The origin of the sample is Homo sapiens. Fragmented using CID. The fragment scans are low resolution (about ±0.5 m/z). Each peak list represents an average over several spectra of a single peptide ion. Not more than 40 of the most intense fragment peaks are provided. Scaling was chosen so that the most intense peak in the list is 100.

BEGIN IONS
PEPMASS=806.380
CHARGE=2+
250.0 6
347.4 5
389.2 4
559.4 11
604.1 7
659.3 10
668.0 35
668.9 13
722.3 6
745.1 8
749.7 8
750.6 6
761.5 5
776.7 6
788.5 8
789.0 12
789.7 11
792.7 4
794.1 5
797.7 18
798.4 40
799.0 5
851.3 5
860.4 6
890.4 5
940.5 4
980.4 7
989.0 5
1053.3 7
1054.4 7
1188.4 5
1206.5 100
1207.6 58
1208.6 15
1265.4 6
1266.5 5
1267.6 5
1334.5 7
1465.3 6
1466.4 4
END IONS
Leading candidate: NYKPEEEYPDLSK
ID confidence: 0.99
Modified residues: none; Molecular formula: C72H106N16O26; Monoisotopic mass: 1610.7464 Da; Share of listed intensity explained: 60%; Bond coverage: 8 of 12; From protein: Creatine kinase M-type (CKM, P06732)
Ions assigned: 1206.5 -> y10; 1207.6 -> y10 13C; 668.0 -> y11^2+; 559.4 -> y5; 659.3 -> y11-H2O^2+ or y11-NH3^2+; 749.7 -> y12^2+; 1334.5 -> y11; 980.4 -> y8; 1053.3 -> b8; 722.3 -> y6; 250.0 -> a2; 1265.4 -> b10; 1266.5 -> b10 13C; 851.3 -> y7; 347.4 -> y3; 761.5 -> b6; 1188.4 -> y10-H2O; 890.4 -> b7; 389.2 -> b3-NH3